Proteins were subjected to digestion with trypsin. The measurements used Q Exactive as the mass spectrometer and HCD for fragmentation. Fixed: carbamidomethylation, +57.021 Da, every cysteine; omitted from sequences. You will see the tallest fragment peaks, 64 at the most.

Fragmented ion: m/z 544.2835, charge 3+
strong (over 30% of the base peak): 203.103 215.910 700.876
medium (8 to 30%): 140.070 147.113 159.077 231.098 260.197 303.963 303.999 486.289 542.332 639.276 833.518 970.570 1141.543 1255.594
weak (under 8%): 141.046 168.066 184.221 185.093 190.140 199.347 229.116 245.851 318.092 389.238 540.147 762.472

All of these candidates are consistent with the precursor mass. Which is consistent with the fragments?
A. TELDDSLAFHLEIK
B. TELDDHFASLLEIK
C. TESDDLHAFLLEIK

Option C: TESDDLHAFLLEIK. Totals of matched b and y ions: 6 for A, 5 for B and 9 for C.

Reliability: 99%
Identified fragments: 147.113: y1, 203.103: a2, 229.116: int. DL, 231.098: b2, 260.197: y2, 318.092: int. SDD, 389.238: y3, 542.332: y9++, 700.876: y12++, 762.472: y6, 833.518: y7, 970.570: y8